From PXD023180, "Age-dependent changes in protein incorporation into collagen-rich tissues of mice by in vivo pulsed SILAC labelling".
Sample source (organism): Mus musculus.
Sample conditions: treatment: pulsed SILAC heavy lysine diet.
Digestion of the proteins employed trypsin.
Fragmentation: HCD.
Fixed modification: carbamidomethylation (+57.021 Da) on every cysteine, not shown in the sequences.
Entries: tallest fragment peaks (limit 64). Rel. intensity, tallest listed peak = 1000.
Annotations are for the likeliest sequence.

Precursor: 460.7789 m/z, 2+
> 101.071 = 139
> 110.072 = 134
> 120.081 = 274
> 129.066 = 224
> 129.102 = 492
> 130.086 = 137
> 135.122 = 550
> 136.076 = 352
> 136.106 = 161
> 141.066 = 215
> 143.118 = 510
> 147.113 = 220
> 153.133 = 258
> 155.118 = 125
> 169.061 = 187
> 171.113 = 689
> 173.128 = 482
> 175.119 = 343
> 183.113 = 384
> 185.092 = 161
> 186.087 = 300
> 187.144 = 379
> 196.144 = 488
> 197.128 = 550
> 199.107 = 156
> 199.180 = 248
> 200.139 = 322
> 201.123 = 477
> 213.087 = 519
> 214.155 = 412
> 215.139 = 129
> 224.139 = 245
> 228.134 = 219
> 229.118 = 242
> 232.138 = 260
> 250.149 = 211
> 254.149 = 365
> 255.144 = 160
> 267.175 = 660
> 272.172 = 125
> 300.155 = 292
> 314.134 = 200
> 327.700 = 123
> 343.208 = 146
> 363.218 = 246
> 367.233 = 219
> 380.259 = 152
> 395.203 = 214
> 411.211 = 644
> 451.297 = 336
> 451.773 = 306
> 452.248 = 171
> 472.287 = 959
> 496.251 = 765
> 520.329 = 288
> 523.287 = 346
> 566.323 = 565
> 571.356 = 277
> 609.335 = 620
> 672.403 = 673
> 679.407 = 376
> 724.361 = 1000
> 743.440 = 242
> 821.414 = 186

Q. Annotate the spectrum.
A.
153.133: y1
267.175: y2
380.259: y3
451.297: y4
566.323: y5
679.407: y6
135.122: y1-H2O
136.106: y1-NH3
250.149: y2-NH3
224.139: b2-H2O
452.248: b4-H2O
523.287: b5-H2O
101.071: a1
214.155: a2
451.773: precursor-H2O^2

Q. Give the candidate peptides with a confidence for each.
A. QIIDAINK[Label:13C(6)] (very high)

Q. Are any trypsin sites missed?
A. None were missed.

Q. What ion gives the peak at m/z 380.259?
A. The signal at m/z 380.259 corresponds to y3, namely the last 3 residues (INK), charge 1+.

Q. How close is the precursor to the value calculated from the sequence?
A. Calculated m/z: 460.7790; error: -0.2 ppm.

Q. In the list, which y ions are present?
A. y1, y2, y3, y4, y5 and y6.